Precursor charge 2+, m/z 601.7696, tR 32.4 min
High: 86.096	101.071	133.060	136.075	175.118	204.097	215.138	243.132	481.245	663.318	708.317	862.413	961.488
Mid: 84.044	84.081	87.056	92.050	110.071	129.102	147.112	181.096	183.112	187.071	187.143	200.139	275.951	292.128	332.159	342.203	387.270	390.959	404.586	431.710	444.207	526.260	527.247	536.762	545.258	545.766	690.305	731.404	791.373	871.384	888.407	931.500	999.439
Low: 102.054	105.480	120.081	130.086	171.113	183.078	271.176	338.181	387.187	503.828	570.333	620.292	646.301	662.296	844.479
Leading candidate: KAEDTYYQAN - secure
Formula: C52H75N13O20
Theoretical neutral mass: 1201.5251 Da
Mass error: -0.4 ppm
Cleavages seen: 7 of 9
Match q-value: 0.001
Precursor neutral mass: 1201.525 Da
Order not fixed by the main ion series: K1-A2, E3-D4
Peak identities:
133.060 → y1 +N
204.097 → y2 +A
332.159 → y3 +Q
200.139 → b2 +KA
444.207 → b4 +ED
545.258 → b5 +T
708.317 → b6 +Y
871.384 → b7 +Y
999.439 → b8 +Q
187.071 → y2-NH3
183.112 → b2-NH3
527.247 → b5-H2O
690.305 → b6-H2O
84.044 → imm E-H2O
84.081 → imm K-NH3
87.056 → imm N
101.071 → imm Q
102.054 → imm E
136.075 → imm Y

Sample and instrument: Experimental condition: organism: bacterioplankton community (unclassified bacteria); material: seawater, 0.2-3 µm filter fraction (free-living bacteria); setting: coastal North Sea, 1 m depth, spring phytoplankton bloom; time: sampling day 7; time of day: 9 pm (late); fraction: gel slice 19. Peptides were generated by digestion with trypsin. Instrument used: Q Exactive. Fragmentation used: HCD.